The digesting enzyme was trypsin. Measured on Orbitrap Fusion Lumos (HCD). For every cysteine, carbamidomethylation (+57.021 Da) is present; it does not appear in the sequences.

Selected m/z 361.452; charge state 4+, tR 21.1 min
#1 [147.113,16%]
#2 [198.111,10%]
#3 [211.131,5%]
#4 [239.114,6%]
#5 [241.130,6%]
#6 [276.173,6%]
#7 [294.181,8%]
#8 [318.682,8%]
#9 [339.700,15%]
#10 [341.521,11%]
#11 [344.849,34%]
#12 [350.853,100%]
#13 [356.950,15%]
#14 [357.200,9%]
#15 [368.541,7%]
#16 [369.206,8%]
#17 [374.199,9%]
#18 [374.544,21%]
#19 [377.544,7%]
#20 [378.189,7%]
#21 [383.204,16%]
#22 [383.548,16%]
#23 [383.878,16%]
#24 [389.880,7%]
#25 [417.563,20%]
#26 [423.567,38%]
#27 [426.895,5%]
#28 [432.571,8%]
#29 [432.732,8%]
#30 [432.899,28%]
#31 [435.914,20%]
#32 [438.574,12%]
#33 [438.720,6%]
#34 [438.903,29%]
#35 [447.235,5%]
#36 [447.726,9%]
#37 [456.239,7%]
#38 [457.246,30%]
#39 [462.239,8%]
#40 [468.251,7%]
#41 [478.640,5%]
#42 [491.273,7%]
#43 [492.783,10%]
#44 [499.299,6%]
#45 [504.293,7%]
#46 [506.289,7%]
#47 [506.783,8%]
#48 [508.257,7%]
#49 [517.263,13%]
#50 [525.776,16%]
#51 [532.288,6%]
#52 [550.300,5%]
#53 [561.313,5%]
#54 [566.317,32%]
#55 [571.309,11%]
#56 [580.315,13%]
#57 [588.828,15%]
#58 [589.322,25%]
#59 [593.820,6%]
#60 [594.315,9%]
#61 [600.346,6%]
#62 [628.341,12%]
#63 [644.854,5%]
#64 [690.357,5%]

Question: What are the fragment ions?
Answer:
- 147.11: y1
- 294.18: y2
- 339.70: y5^2+
- 432.73: y7^2+
- 468.25: y8^2+
- 435.91: y11^3+
- 239.11: b2
- 198.11: b3^2+
- 318.68: b6^2+
- 383.20: b7^2+
- 447.73: b8^2+
- 525.78: b9^2+
- 350.85: b9^3+
- 383.88: b10^3+
- 432.90: b11^3+
- 644.85: y11-NH3^2+
- 378.19: b3-NH3
- 491.27: b4-NH3
- 374.20: b7-H2O^2+
- 438.72: b8-H2O^2+
- 517.26: b9-NH3^2+
- 356.95: prec-H2O^4+
- 357.20: prec-NH3^4+
- 532.29: int(ERVF)

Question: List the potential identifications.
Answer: HTRLAGEERVFK
Match confidence: 99%

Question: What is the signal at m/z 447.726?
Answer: m/z 447.726 corresponds to b8^2+, i.e. the first 8 residues (HTRLAGEE), charge 2+.

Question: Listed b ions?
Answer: b2, b3, b6, b7, b8, b9, b10 and b11.

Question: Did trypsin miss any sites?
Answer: 2, located after R3 and R9.

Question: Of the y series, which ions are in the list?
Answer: y1, y2, y5, y7, y8 and y11.